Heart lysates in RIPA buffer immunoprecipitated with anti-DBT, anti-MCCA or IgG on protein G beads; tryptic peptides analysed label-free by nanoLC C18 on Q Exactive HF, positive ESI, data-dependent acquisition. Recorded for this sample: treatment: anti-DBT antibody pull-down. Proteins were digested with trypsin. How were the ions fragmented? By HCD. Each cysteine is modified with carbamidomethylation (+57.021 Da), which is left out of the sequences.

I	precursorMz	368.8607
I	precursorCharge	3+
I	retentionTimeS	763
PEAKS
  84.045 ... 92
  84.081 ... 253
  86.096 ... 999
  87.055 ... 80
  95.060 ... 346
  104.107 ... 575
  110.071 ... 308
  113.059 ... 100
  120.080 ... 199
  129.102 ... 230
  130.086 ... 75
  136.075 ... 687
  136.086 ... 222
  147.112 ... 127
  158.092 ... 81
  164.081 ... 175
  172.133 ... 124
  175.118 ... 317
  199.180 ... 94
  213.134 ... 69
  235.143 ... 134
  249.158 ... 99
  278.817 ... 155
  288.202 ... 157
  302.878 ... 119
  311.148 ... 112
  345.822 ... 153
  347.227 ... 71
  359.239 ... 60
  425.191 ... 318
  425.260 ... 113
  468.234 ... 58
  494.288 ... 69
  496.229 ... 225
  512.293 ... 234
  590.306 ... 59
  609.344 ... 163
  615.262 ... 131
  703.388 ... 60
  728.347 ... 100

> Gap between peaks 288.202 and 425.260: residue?
Here the gap is 137.058, a match for histidine (H) with its residue mass of 137.059.

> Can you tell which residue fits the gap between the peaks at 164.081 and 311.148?
Gap 147.067: phenylalanine (F), residue mass 147.068.

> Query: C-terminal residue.
Residue: arginine (R).

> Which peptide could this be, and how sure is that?
1. [+26.0157]-HFNAPSHIR (prob. 0.85)

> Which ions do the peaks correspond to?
[(175.118, "y1"), (288.202, "y2"), (425.260, "y3"), (213.134, "y3^2"), (512.293, "y4"), (609.344, "y5"), (164.081, "b1"), (311.148, "b2"), (425.191, "b3"), (496.229, "b4"), (158.092, "y1-17"), (136.086, "a1"), (468.234, "a4"), (86.096, "imm. L/I"), (87.055, "imm. N"), (110.071, "imm. H"), (120.080, "imm. F")]

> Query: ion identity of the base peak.
m/z 86.096 corresponds to imm. L/I, i.e. the immonium ion of leucine or isoleucine.

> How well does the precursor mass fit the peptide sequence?
Calculation gives m/z 368.8614, hence an error of -2.0 ppm.

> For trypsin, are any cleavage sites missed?
None.

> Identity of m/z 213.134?
Ion: y3^2. m/z: 213.134. Corresponds to the last 3 residues (HIR), charge 2+.